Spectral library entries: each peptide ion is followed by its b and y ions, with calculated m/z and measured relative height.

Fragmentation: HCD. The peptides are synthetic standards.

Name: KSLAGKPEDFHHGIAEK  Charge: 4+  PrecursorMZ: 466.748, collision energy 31
147.1128 43 y1
216.1343 6 b2
276.1554 10 y2
327.6821 51 y6 2+
329.2183 4 b3
347.1925 22 y3
396.2116 8 y7 2+
400.2554 6 b4
427.2070 47 y11 3+
449.8983 2 b12 3+
457.2769 14 b5
460.2766 6 y4
463.7507 4 b9 2+
468.9055 10 b13 3+
469.7458 29 y8 2+
469.9054 4 y12 3+
488.9125 4 y13 3+
506.6002 6 b14 3+
512.5916 20 y14 3+
517.2980 49 y5
527.2593 14 y9 2+
530.2792 6 b15 3+
550.2863 12 y15 3+
573.2934 16 b16 3+
579.2969 37 y16 3+
585.3719 12 b6
605.8144 16 b11 2+
640.3069 100 y11 2+
654.3569 33 y6
702.8546 4 b13 2+
704.3544 4 y12 2+
732.8651 14 y13 2+
768.3837 22 y14 2+
791.4158 6 y7
938.4843 4 y8
1053.5112 4 y9
1279.6066 6 y11

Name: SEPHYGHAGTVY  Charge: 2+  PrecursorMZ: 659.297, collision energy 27
182.0812 8 y1
217.0819 14 b2
281.1496 10 y2
314.1347 1 b3
404.6723 3 b7 2+
439.2187 1 y4
440.1908 3 b8 2+
451.1936 6 b4
468.7016 10 b9 2+
502.7329 9 y9 2+
519.2254 36 b10 2+
551.2593 100 y10 2+
568.7596 20 b11 2+
614.2569 4 b5
647.3148 2 y6
671.2784 2 b6
704.3362 6 y7
808.3373 5 b7
867.3995 11 y8
879.3744 4 b8
936.3959 3 b9
1004.4584 5 y9
1037.4435 4 b10
1101.5112 12 y10
1136.5120 2 b11

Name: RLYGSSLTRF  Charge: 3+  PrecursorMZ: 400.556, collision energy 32
166.0863 94 y1
270.1924 33 b2
322.1874 11 y2
423.2350 100 y3
433.2558 25 b3
490.2773 44 b4
536.3191 47 y4
577.3093 17 b5
623.3511 25 y5
664.3413 22 b6
710.3832 3 y6

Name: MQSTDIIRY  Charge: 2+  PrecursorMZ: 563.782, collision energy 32
182.0812 2 y1
260.1064 24 b2
338.1823 7 y2
347.1384 4 b3
434.2322 1 y7 2+
451.2664 9 y3
564.3504 19 y4
679.3774 12 y5
780.4250 18 y6
867.4570 100 y7
995.5156 10 y8

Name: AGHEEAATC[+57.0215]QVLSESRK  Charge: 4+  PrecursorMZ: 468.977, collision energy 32
129.0659 7 b2
147.1128 20 y1
195.6266 3 y3 2+
198.0873 4 b4 2+
266.1248 13 b3
298.1272 6 b6 2+
303.2139 2 y2
303.6639 12 y5 2+
333.6457 3 b7 2+
360.2060 14 y6 2+
369.5256 3 y9 3+
384.1696 7 b8 2+
390.2459 27 y3
395.1674 9 b4
403.2082 7 y10 3+
409.7402 8 y7 2+
464.1849 7 b9 2+
473.7694 9 y8 2+
519.2885 24 y4
524.2100 28 b5
553.7848 49 y9 2+
582.2809 2 y15 3+
595.2471 57 b6
601.2881 3 y16 3+
604.3086 37 y10 2+
606.3206 100 y5
639.8271 9 y11 2+
666.2842 31 b7
675.3457 4 y12 2+
719.4046 70 y6
767.3318 7 b8
818.4730 25 y7
946.5316 12 y8
1106.5623 2 y9

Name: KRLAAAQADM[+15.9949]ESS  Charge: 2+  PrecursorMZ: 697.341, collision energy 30
106.0499 3 y1
193.0819 12 y2
285.2033 5 b2
322.1245 5 y3
398.2874 3 b3
463.2643 21 b9 2+
469.1599 17 y4
469.3245 10 b4
536.7820 30 b10 2+
540.3616 15 b5
584.1868 5 y5
601.3033 100 b11 2+
611.3987 23 b6
644.8193 82 b12 2+
655.2239 7 y6
739.4573 31 b7
783.2825 5 y7
810.4944 24 b8
854.3196 3 y8
925.5214 44 b9
1072.5568 10 b10
1201.5994 6 b11
1265.5791 3 y12